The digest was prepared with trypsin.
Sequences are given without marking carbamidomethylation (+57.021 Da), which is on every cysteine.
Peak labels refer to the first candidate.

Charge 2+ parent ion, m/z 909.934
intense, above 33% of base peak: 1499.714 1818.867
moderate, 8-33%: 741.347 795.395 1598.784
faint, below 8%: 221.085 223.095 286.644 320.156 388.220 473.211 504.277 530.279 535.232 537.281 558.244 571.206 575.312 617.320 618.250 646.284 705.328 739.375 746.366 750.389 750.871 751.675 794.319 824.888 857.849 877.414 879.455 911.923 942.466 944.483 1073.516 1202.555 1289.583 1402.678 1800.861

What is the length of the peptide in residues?
It contains 16 residues.

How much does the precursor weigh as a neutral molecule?
Mass (neutral) 1817.853 Da, computed as (m/z − 1.00728) × 2.

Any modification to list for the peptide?
No modifications to list.

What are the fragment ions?
504.277 = y4 | 575.312 = y5 +A | 795.395 = y7 +GY | 942.466 = y8 +F | 1073.516 = y9 +M | 1202.555 = y10 +E | 1289.583 = y11 +S | 1402.678 = y12 +L | 1499.714 = y13 +P | 1598.784 = y14 +V | 320.156 = b3 +GYV | 617.320 = b6 +PLS | 746.366 = b7 +E | 877.414 = b8 +M | 741.347 = y13-H2O^2+ | 1818.867 = p | 705.328 = int(PLSEMF)

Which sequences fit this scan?
1) GYVPLSEMFGYATDLR	0.99

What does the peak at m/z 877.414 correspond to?
The peak at m/z 877.414 is assigned to b8, which represents the first 8 residues (GYVPLSEM), charge 1+.

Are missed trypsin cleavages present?
Zero missed sites.

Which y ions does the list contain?
y4, y5, y7, y8, y9, y10, y11, y12, y13 and y14.

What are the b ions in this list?
b3, b6, b7 and b8.